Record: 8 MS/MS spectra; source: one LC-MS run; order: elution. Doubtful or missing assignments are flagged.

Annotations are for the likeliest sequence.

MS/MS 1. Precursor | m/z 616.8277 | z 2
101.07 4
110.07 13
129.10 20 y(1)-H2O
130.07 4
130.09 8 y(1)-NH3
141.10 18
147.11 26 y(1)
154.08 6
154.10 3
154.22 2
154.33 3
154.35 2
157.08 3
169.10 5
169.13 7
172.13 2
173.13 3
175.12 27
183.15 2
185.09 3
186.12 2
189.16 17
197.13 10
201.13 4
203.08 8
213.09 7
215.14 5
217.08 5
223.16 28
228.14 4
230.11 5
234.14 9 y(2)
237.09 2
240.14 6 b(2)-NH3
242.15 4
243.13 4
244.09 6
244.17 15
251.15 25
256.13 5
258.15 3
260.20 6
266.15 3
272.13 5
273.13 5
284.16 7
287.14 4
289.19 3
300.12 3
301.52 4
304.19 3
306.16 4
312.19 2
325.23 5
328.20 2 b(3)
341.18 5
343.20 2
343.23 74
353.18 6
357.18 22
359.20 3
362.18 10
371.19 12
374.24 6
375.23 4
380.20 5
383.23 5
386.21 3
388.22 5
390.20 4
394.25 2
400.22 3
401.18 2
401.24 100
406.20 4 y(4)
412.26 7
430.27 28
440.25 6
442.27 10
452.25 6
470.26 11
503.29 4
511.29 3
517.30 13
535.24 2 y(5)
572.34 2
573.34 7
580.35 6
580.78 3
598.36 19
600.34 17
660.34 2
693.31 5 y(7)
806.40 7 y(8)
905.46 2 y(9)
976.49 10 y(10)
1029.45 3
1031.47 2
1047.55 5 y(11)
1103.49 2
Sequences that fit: {"K[Carbamidomethyl]AAVISAEGDSK": 0.35, "[Carbamidomethyl]-KAAVISAEGDSK": 0.05}

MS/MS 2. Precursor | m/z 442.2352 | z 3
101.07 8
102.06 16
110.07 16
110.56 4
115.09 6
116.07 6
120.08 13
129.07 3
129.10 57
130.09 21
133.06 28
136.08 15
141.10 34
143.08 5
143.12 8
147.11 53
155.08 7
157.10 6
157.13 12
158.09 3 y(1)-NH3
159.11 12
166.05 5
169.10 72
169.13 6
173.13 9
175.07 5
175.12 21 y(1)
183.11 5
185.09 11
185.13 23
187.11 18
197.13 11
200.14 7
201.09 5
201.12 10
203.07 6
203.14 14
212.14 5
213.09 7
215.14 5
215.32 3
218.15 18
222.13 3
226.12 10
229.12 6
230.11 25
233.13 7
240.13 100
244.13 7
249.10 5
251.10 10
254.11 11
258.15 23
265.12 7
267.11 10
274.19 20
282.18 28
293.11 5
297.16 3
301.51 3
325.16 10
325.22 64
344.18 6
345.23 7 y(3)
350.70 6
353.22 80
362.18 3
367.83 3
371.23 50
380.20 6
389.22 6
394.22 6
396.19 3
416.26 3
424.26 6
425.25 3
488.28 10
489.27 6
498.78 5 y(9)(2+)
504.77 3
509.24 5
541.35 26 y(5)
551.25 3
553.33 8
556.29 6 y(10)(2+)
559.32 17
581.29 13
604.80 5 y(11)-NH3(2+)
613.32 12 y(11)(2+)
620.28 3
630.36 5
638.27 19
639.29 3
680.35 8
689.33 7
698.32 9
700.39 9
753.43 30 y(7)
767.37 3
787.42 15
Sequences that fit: {"VNDDKPDPVVAR": 0.80}

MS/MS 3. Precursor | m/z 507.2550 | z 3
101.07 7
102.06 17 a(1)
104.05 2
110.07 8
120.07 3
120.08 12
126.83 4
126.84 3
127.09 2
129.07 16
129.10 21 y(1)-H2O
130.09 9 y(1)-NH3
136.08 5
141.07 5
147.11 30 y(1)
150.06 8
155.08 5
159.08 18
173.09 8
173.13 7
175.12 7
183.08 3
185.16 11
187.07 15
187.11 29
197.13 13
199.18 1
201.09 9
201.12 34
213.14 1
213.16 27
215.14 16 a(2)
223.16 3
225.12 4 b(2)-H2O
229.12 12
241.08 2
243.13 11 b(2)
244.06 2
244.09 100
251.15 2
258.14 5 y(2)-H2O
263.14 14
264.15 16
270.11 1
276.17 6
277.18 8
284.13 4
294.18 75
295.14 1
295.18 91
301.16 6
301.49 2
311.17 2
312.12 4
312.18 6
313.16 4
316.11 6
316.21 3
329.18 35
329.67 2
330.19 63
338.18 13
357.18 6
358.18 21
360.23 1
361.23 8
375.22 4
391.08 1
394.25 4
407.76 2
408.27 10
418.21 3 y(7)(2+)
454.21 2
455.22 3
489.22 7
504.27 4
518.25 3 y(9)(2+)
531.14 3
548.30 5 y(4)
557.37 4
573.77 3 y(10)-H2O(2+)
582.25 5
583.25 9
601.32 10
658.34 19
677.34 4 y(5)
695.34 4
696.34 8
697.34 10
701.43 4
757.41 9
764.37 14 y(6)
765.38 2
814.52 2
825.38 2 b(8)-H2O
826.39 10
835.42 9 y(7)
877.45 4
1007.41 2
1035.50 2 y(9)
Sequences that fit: {"ELLEAEASESK[Carbamidomethyl]EK": 0.40}

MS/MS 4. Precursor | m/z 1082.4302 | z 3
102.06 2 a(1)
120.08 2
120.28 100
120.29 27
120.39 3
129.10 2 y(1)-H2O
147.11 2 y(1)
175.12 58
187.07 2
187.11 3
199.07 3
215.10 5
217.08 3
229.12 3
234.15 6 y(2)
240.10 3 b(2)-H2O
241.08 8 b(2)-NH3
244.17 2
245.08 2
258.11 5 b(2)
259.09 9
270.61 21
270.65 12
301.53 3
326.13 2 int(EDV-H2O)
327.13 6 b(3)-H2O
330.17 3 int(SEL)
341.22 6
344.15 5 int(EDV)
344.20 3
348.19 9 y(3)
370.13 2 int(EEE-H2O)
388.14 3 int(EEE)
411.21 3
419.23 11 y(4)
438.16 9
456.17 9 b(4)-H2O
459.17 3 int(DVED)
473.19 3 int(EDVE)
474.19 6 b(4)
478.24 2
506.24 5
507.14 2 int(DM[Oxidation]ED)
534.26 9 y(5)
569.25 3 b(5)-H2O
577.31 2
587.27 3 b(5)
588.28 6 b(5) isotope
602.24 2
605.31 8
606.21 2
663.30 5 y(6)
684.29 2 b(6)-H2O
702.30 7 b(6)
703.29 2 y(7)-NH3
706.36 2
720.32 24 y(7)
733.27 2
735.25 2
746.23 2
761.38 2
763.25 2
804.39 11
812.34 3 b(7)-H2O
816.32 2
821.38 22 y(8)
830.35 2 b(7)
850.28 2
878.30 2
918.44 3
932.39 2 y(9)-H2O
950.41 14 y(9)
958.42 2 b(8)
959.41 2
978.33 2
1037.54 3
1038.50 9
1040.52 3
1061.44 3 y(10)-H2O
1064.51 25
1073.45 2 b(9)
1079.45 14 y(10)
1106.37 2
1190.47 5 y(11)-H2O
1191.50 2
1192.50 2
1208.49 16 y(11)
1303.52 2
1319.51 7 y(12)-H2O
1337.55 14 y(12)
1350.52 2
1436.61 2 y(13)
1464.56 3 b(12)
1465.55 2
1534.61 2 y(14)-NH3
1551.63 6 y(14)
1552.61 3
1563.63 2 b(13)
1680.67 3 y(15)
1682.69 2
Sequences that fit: {"EQSELDQQDM[Oxidation]EDVEDVEEEETGEDANSK via the M+2 peak": 0.98}

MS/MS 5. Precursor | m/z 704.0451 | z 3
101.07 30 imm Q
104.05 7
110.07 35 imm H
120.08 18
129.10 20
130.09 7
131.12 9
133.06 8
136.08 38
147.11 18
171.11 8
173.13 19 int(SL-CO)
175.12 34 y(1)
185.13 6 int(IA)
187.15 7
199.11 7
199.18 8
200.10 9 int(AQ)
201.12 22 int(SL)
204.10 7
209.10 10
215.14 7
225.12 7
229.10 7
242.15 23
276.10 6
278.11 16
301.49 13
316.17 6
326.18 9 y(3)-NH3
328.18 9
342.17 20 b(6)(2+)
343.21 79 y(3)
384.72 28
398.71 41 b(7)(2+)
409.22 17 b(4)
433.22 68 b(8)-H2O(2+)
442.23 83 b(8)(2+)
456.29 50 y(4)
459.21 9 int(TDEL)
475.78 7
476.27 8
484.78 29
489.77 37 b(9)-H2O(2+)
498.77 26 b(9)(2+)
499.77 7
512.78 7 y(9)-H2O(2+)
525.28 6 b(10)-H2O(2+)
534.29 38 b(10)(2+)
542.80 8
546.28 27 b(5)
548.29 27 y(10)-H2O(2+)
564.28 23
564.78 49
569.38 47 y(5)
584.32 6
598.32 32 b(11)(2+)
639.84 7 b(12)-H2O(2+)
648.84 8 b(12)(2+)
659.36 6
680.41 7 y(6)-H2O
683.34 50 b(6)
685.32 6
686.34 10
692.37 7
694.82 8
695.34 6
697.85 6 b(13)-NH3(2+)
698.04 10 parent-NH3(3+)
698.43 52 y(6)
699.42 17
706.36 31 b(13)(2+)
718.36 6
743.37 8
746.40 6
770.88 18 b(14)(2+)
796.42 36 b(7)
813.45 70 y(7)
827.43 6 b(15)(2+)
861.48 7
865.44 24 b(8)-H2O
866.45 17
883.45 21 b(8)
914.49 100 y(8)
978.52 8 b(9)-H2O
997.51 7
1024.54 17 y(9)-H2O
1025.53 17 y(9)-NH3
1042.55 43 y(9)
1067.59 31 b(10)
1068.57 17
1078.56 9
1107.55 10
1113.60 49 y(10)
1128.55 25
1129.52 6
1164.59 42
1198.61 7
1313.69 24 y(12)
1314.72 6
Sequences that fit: {"ASLHHHISIAQTDELLPAR via the M+1 peak": 0.99}

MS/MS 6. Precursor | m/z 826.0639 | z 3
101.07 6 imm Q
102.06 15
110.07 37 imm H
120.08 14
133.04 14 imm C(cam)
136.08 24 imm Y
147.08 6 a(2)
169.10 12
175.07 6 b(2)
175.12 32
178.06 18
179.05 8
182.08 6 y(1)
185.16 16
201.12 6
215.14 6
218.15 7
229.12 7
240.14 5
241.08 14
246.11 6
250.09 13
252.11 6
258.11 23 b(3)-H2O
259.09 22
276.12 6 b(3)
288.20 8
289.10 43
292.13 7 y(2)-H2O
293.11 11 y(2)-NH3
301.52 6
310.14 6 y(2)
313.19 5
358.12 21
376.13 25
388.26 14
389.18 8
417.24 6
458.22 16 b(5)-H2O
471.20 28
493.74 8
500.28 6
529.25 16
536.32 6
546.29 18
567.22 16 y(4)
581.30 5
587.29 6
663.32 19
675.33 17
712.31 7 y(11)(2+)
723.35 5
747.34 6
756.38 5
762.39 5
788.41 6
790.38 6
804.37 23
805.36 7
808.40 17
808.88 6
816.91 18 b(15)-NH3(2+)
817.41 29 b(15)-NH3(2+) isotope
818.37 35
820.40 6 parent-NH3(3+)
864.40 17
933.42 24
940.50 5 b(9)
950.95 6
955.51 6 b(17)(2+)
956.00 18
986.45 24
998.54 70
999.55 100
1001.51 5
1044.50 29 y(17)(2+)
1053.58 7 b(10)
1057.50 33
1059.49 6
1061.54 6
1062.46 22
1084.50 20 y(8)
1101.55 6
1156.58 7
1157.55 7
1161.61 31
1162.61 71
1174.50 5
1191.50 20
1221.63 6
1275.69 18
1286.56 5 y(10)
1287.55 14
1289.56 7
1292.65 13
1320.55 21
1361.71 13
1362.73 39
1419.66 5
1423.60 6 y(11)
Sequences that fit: {"SSTLSTHLLIHSDTRPYPC[Carbamidomethyl]QY": 0.90}

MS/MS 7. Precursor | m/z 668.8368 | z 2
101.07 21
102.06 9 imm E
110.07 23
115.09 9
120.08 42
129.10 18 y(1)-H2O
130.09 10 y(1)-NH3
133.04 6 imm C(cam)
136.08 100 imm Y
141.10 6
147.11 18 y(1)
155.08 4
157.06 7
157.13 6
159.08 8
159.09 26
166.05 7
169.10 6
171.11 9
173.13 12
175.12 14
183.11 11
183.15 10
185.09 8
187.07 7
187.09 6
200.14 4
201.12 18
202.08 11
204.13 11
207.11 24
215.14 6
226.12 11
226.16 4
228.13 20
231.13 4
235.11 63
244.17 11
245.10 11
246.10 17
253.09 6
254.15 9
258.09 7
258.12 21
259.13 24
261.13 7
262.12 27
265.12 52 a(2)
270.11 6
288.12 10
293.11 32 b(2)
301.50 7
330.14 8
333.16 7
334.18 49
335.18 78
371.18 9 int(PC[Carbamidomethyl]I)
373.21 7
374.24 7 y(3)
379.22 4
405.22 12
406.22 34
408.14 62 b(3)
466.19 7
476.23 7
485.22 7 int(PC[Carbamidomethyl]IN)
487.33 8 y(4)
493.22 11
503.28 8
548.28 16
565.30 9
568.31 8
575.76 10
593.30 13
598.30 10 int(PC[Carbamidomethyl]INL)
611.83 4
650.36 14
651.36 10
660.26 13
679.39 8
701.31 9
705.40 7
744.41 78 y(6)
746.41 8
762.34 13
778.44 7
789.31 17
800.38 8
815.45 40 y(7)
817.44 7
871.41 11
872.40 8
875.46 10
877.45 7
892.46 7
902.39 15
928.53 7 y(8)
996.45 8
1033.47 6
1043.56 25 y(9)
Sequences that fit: {"YEDIAPC[Carbamidomethyl]INLK via the M+1 peak": 0.99}

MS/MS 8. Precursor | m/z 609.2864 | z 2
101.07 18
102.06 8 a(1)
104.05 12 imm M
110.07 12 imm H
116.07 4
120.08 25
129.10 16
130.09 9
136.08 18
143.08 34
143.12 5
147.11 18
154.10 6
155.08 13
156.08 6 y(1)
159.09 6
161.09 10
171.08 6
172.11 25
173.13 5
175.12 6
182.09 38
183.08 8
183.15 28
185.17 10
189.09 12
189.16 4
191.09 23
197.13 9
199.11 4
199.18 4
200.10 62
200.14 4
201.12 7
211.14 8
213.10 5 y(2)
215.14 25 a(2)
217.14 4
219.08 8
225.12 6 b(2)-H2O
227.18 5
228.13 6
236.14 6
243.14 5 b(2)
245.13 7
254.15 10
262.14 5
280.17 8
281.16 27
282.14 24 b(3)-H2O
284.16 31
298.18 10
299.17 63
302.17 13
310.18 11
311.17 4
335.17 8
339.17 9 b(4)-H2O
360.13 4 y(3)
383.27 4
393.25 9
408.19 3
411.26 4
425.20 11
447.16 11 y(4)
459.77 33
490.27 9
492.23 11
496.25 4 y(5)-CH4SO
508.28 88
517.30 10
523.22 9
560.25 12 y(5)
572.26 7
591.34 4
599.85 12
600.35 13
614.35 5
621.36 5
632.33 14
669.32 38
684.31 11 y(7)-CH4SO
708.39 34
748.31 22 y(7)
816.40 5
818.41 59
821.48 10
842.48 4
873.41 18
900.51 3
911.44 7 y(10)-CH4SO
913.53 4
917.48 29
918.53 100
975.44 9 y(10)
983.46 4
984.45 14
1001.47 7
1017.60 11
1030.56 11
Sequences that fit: {"EIGGLGMLSM[Oxidation]GH": 0.45, "ELGGLGMLSM[Oxidation]GH": 0.45}

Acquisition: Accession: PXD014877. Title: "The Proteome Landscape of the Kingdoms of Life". Recorded for this sample: organism: Gallus gallus; fraction: high-pH fraction 7. The peptides result from digestion with trypsin. Fragmentation: HCD; instrument: Q Exactive.